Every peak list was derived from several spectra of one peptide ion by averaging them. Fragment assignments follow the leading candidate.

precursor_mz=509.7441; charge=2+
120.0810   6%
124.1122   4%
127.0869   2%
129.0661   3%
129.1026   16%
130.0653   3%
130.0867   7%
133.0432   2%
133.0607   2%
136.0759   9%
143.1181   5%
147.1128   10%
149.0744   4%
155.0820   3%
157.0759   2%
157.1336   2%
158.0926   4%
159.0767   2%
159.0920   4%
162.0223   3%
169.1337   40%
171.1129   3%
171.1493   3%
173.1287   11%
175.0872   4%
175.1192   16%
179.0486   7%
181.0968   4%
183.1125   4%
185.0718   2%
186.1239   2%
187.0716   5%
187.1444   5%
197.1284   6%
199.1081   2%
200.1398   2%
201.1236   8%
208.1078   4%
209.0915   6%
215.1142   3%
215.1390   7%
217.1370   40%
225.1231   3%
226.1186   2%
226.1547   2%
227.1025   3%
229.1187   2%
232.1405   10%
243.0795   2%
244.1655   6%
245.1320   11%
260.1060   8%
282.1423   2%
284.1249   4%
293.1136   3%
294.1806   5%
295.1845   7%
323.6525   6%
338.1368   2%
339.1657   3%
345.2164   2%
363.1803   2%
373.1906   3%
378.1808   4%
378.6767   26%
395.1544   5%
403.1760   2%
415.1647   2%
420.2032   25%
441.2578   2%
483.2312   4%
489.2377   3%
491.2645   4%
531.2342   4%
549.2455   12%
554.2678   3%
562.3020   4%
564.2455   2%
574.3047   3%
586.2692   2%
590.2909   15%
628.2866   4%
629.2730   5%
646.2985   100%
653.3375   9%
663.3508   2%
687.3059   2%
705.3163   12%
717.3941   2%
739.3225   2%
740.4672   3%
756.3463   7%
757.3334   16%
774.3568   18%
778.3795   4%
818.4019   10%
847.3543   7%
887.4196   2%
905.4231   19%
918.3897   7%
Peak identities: 158.09 y1-NH3+, 159.08 internal EG-CO, 175.12 y1+, 187.07 internal EG, 199.11 internal PE-CO, 209.09 internal PE-H2O, 215.11 y2-NH3+, 217.14 a2+, 226.12 internal QP, 227.10 internal PE, 232.14 y2+, 245.13 b2+, 260.11 internal MQ, 284.12 internal PEG, 323.65 y6++, 363.18 y3+, 373.19 b3+, 378.68 y7-H2O++, 403.18 y4-NH3+, 415.16 internal PEGM, 420.20 y4+, 531.23 y5-H2O+, 549.25 y5+, 628.29 y6-H2O+, 629.27 y6-NH3+, 646.30 y6+, 756.35 y7-H2O+, 757.33 y7-NH3+, 774.36 y7+
Best match: IMQPEGMGR (99%)
Modifications: none | Chemical formula: C41H71N13O13S2 | Theoretical neutral mass: 1017.4736 Da | Cleavages seen: 7 of 8 | Source protein: Formate dehydrogenase, nitrate-inducible, major subunit (fdnG, P24183) | Order not shown by the fragments: I1-M2

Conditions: The sample under study is from Escherichia coli. For these spectra the fragmentation method was HCD.